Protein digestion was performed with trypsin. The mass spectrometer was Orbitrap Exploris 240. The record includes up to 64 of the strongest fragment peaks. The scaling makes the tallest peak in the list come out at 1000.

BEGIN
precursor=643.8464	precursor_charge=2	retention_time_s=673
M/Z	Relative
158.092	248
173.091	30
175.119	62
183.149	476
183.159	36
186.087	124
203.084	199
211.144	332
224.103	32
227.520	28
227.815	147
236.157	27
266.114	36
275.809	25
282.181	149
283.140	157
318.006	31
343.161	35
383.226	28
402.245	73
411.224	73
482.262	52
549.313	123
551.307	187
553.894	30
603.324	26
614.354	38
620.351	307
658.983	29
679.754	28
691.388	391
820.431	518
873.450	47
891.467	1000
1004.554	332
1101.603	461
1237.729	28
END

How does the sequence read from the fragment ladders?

For the precursor at m/z 643.8464 in charge state 2+, the neutral mass is 1285.678 Da.

y ions: C-terminus first, starting mass water plus a proton (19.018):
y1 175.119: +156.101 = R
y3 402.245: +227.126 = maybe A + R, or L/I + N, or Q + V; order not shown
y4 549.313: +147.068 = F
y5 620.351: +71.038 = A
y6 691.388: +71.037 = A
y7 820.431: +129.043 = E
y8 891.467: +71.036 = A
y9 1004.554: +113.087 = L/I
y10 1101.603: +97.049 = P
Delta (MH+ - last y): 185.08 = maybe A + N, or G + Q; order not shown

We read the b series from the N-terminus, starting from a proton (1.007):
b2 186.087: +185.080 = maybe A + N, or G + Q; order not shown
b3 283.140: +97.053 = P

What the steps support is (185.080 Da)PLAEAAF(227.126 Da)R; they leave the rest open. L is written for L/I.

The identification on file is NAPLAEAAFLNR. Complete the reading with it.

185.080 Da is NA, whose residues add up to 185.080.
227.126 Da is LN, whose residues add up to 227.127.
Peptide mass: 1285.678 Da (calculated).

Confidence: near certain, 99%
Explained peaks: 175.12: y1, 402.25: y3, 549.31: y4, 620.35: y5, 691.39: y6, 820.43: y7, 891.47: y8, 1004.55: y9, 1101.60: y10, 551.31: y10++, 186.09: b2, 283.14: b3, 603.32: y5-NH3, 873.45: y8-H2O, 266.11: b3-NH3, 158.09: a2, 183.15: internal PL-CO, 211.14: internal PL, 282.18: internal APL, 343.16: internal AEAA, 411.22: internal PLAE, 482.26: internal PLAEA